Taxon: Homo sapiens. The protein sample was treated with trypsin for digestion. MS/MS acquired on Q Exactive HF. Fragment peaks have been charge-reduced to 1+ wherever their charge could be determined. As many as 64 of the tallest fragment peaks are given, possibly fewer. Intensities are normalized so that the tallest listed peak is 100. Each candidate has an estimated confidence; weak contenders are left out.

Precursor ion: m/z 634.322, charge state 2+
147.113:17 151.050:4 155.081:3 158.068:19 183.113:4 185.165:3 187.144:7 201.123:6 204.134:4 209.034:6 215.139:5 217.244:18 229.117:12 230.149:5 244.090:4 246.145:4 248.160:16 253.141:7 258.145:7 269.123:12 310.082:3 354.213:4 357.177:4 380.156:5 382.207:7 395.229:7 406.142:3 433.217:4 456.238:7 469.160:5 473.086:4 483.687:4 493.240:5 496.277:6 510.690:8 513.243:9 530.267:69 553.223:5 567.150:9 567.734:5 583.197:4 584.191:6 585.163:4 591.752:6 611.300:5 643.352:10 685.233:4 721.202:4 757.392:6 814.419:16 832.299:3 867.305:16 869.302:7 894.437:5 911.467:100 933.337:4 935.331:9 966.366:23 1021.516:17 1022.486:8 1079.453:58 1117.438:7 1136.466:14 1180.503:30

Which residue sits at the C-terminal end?
Arginine, i.e. R.

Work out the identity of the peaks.
mz,ion
201.123,a2
229.117,b2
269.123,int. PGN
357.177,b3
382.207,int. PGNL
433.217,y4
456.238,y9²⁺
493.240,b5-H2O
513.243,y5-NH3
530.267,y5
643.352,y6
757.392,y7
814.419,y8
894.437,y9-NH3
911.467,y9
1021.516,y10-H2O
1022.486,y10-NH3

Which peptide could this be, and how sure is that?
  LDQPGNLPGSNR - 99%